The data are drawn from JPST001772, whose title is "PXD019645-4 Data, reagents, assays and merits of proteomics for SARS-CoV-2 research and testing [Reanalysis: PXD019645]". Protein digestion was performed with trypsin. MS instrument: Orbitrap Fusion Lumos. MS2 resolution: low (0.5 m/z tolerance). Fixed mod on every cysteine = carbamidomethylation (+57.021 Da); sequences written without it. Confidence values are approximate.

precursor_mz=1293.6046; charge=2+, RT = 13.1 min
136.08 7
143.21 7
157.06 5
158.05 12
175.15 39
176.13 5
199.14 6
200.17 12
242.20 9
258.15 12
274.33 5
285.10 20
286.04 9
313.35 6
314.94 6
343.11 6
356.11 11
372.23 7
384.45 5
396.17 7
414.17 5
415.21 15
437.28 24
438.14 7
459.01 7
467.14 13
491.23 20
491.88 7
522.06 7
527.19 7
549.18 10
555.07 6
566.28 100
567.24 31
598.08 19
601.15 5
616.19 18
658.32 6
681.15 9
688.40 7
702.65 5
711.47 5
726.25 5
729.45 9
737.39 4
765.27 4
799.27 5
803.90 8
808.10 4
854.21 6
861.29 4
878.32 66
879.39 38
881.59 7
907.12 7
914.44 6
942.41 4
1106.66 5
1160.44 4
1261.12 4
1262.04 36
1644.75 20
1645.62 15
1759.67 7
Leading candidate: AAGLATMISTMRPDIDNM(+15.99)DEYVR
Chance of being right: 0.98
Formula: C107H176N30O38S3; Error: +0.9 ppm; Matched intensity: 52%; Bond coverage: 12 of 22; Measured neutral mass: 2585.195 Da; Stretches of unproven order: T6-M7, S9-D16, N17-M18
Annotated peaks: [(136.08, "Imm-Y"), (143.21, "b2"), (157.06, "y1-H2O"), (158.05, "y1-NH3"), (175.15, "y1"), (200.17, "b3"), (274.33, "y2"), (285.10, "a4"), (313.35, "b4"), (356.11, "a5"), (384.45, "b5"), (437.28, "y3"), (438.14, "y3 13C"), (467.14, "b6-H2O"), (549.18, "y4-NH3"), (566.28, "y4"), (567.24, "y4 13C"), (598.08, "b7-H2O"), (616.19, "b7"), (681.15, "y5"), (711.47, "b8-H2O"), (729.45, "b8"), (942.41, "y7"), (1644.75, "b16"), (1645.62, "b16 13C")]